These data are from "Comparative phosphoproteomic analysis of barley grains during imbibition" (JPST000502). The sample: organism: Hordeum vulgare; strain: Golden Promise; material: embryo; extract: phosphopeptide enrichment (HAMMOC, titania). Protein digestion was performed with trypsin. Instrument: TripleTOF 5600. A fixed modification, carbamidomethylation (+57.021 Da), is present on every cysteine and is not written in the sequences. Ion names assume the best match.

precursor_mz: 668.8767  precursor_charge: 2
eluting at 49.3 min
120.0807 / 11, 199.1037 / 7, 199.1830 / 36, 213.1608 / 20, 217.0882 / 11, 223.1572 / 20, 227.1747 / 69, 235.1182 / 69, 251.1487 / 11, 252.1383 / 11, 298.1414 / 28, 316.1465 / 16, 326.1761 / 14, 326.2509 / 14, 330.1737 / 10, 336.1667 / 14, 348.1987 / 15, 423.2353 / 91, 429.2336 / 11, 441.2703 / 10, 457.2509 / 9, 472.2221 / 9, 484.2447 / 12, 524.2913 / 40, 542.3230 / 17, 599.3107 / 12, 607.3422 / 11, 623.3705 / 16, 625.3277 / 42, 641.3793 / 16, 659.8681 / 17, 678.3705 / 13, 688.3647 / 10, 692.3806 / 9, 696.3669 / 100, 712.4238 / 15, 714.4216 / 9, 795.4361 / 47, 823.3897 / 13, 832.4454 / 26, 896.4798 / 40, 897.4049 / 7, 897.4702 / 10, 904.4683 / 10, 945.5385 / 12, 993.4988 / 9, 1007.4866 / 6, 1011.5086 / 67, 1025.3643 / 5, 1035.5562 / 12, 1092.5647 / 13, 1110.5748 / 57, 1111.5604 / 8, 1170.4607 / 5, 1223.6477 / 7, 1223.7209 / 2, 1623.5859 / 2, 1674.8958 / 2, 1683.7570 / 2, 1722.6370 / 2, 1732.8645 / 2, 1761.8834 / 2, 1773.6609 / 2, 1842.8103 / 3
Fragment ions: 326.1761: y(3) +HIG | 423.2353: y(4) +P | 625.3277: y(6) +TT | 696.3669: y(7) +A | 795.4361: y(8) +V | 896.4798: y(9) +T | 1011.5086: y(10) +D | 1110.5748: y(11) +V | 1223.6477: y(12) +L | 227.1747: b(2) +IL | 441.2703: b(4) +VD | 542.3230: b(5) +T | 641.3793: b(6) +V | 712.4238: b(7) +A | 993.4988: y(10)-18 | 1092.5647: y(11)-18 | 623.3705: b(6)-18 | 199.1830: a(2) | 659.8681: parent-18^2 | 213.1608: LV internal | 223.1572: HI-28 internal | 235.1182: PH internal | 251.1487: HI internal | 336.1667: TPH internal | 429.2336: LVDT internal
Top hit: ILVDTVATTPHIG
P(correct): 99%
Molecular formula: C60H101N15O19 | Mass error: -0.7 ppm | Backbone bonds with an ion: 9 of 12 | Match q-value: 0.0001 | Observed mass: 1335.739 Da | Order not shown by the fragments: H11-G13